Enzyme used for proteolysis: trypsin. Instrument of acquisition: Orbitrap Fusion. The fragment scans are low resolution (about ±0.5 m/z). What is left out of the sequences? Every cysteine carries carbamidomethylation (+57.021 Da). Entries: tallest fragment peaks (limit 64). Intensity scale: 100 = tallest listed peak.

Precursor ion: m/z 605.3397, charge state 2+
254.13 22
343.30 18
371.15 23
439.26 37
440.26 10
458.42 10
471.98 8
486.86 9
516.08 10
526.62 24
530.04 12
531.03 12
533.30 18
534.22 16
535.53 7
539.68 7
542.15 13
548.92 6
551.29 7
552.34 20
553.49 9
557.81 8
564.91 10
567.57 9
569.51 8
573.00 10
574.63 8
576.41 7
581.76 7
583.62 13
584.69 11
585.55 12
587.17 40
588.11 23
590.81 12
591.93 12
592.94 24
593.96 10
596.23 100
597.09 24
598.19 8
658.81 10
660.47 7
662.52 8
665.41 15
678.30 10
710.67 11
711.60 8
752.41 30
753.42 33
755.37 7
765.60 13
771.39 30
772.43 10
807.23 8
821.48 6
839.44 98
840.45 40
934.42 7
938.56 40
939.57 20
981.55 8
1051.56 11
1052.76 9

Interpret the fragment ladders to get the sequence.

With a charge of 2+, the precursor at m/z 605.3397 amounts to 1208.665 Da as a neutral molecule.

Beginning at water plus a proton (19.018), read the y ions from the C-terminus:
y? 439.26: +420.24 = a gap that this step does not resolve
y? 552.34: +113.08 = L/I
y? 665.41: +113.07 = L/I
y? 752.41: +87.00 = S
y? 839.44: +87.03 = S
y? 938.56: +99.12 = V
y? 1051.56: +113.00 = L/I
Delta (MH+ - last y): 158.11 = a gap consistent with A + S, or G + T

b series from the N-terminal end, starting value H+ (1.007):
b? 371.15: +370.14 = a gap that this step does not resolve
b? 771.39: +400.24 = a gap that this step does not resolve
b? 934.42: +163.03 = Y
Going from the last b ion to the whole peptide (MH+ minus water): 257.24 = a gap consistent with A + W, or C(+57.02) + P, or E + K/Q, or R + T

From these steps alone: {158.11}LVSSLLY{257.24}. Leu and Ile weigh the same, so both are written L.

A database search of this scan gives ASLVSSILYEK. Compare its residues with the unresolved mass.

158.11: AS, 158.069 by calculation
257.24: EK, 257.138 by calculation
Calculated mass 1208.665 Da; observed 1208.665 Da.

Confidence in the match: firm
Fragment assignments:
  254.13 b3-H2O
  343.30 a4
  371.15 b4
  439.26 y3
  552.34 y4
  553.49 y4 isotope
  596.23 precursor-H2O++
  665.41 y5
  752.41 y6
  753.42 b8-H2O
  771.39 b8
  772.43 b8 isotope
  821.48 y7-H2O
  839.44 y7
  840.45 y7 isotope
  934.42 b9
  938.56 y8
  939.57 y8 isotope
  1051.56 y9
  1052.76 y9 isotope